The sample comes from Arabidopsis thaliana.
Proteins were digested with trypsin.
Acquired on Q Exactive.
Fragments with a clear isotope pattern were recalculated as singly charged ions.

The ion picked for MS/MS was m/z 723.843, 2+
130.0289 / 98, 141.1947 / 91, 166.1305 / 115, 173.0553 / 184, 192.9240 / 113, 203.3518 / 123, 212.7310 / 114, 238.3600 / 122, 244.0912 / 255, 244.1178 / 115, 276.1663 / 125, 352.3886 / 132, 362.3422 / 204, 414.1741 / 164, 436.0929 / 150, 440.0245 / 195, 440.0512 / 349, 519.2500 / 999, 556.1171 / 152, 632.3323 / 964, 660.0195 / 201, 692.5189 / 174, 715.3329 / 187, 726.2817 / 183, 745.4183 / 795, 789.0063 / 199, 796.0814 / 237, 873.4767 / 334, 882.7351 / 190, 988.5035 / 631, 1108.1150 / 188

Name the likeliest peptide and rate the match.
1. DGASQDQILNETR - 0.99

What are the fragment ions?
y2 (276.1663) | y4 (519.2500) | y5 (632.3323) | y6 (745.4183) | y7 (873.4767) | y8 (988.5035) | b2 (173.0553) | b3 (244.0912) | p-NH3++ (715.3329)